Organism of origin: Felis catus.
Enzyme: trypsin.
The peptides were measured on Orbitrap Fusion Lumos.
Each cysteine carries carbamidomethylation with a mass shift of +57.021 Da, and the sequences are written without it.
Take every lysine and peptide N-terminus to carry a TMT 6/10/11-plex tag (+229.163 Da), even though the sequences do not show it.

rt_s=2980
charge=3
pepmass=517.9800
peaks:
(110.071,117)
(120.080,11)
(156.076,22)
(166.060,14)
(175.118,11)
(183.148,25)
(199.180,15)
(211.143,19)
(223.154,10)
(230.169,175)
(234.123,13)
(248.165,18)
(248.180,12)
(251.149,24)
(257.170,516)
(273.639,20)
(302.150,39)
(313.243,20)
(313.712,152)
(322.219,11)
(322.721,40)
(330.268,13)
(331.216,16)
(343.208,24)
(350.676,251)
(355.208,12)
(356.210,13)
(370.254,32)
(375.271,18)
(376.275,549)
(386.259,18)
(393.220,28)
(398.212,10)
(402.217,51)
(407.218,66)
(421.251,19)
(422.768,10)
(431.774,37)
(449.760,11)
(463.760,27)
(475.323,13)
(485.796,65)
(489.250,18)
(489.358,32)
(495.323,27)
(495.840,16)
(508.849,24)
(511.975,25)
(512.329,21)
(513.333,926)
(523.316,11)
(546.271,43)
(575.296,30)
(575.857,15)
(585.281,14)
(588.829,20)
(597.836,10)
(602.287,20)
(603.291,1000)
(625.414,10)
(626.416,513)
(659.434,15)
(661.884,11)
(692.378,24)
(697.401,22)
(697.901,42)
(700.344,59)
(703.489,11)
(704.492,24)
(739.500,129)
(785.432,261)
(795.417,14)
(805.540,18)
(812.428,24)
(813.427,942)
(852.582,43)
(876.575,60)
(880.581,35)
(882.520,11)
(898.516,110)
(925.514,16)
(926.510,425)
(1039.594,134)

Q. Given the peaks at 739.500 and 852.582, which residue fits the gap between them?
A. With a residue mass of 113.084, leucine or isoleucine (L/I) matches the gap of 113.082.

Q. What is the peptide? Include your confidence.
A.
  GDSGGPLIIHK (99%)

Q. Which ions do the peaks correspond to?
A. 110.071 [Imm-H], 183.148 [PL-CO internal], 211.143 [PL internal], 223.154 [IH-CO internal], 230.169 [whole tag], 251.149 [IH internal], 257.170 [y2++], 313.712 [y3++], 370.254 [y4++], 376.275 [y1], 402.217 [b2], 475.323 [y6++], 489.250 [b3], 495.323 [y7-NH3++], 511.975 [precursor-H2O+++], 513.333 [y2], 546.271 [b4], 575.296 [a5], 575.857 [y9++], 585.281 [b5-H2O], 588.829 [b10++], 603.291 [b5], 626.416 [y3], 700.344 [b6], 739.500 [y4], 785.432 [a7], 795.417 [b7-H2O], 813.427 [b7], 852.582 [y5], 898.516 [a8], 926.510 [b8], 1039.594 [b9]

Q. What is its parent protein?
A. Complement factor B (CFB, A0ABI7YSR0), residues 700 to 710.

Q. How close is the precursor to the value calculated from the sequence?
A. Calc. m/z 517.9802, error -0.3 ppm.

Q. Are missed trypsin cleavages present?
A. No, none.